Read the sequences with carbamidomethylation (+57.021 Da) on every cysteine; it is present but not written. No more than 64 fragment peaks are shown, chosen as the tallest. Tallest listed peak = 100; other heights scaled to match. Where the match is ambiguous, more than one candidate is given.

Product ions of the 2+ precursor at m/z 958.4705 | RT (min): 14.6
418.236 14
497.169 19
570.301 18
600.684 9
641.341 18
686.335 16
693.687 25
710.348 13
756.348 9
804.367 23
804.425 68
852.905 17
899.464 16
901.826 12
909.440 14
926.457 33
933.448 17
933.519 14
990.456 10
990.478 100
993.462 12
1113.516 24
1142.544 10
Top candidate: LVNQDADGIGEICLWGR, fairly high, 90%
Molecular formula: C82H130N24O27S | Share of listed intensity explained: 47% | Residues the ladder does not order: L1-D7, G8-I9, I12-R17
Peaks accounted for: b7 (756.348) | y6 (804.425) | b9-NH3 (909.440) | b9 (926.457) | y7 (933.448) | y8 (990.478)

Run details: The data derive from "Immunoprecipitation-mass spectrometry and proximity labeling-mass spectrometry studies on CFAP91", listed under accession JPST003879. Sampled organism(s): Mus musculus. The study asks which proteins interact with or lie close to the radial spoke 3 protein CFAP91 in mouse testis and sperm. Testis lysates from wild-type mice and from Cfap91 knockout mice rescued with a CFAP91-BioID2-3xFLAG transgene were immunoprecipitated with anti-FLAG. Sperm from the same genotypes were biotin-labelled and streptavidin pull-downs were analysed by LC-MS/MS. Anti-FLAG immunoprecipitation of testis lysates, or biotin proximity labelling (250 µM biotin, 16 h) of cauda epididymal sperm followed by streptavidin pull-down; nanoLC C18 reversed-phase coupled to a timsTOF Pro, Mascot/SwissProt search, Scaffold quantification. Sample details: method: nanoLC-MS/MS, timsTOF Pro. Proteolysis: trypsin.